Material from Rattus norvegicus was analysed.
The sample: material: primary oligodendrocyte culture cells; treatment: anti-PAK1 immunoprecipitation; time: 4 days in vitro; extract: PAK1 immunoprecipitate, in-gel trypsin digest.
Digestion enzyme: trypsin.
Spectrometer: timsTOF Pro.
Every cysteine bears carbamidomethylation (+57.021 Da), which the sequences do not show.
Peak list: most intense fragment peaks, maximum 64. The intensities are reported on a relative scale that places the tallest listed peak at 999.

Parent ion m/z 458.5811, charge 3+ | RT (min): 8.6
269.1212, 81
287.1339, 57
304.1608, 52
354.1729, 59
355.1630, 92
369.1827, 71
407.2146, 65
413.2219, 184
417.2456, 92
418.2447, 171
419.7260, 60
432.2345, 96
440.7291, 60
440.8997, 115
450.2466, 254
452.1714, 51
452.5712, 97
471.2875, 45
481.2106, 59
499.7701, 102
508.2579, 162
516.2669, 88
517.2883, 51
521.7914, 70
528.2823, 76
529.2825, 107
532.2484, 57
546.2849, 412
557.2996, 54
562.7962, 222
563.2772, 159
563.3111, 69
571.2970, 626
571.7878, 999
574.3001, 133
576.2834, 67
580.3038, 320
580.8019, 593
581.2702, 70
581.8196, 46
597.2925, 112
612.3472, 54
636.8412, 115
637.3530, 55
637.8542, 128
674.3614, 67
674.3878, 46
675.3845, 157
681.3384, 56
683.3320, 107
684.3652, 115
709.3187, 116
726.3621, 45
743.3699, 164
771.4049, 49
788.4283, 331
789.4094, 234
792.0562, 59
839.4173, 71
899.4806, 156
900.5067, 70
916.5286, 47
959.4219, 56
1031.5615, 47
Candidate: TIQDKNKEIER, probability 99%
PTMs: none
Error: -7.0 ppm
Share of listed intensity explained: 44%
Backbone bonds with an ion: 9 of 10
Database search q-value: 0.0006
Protein's organism: Rattus norvegicus
Assignments: 287.1339: y_2-17; 304.1608: y_2; 417.2456: y_3; 450.2466: y_7-17^2+; 528.2823: y_4-18; 546.2849: y_4; 571.2970: y_9-18^2+; 571.7878: y_9-17^2+; 580.3038: y_9^2+; 636.8412: y_10^2+; 674.3878: y_5; 683.3320: b_6-17; 771.4049: y_6-17; 788.4283: y_6; 899.4806: y_7-17; 916.5286: y_7; 1031.5615: y_8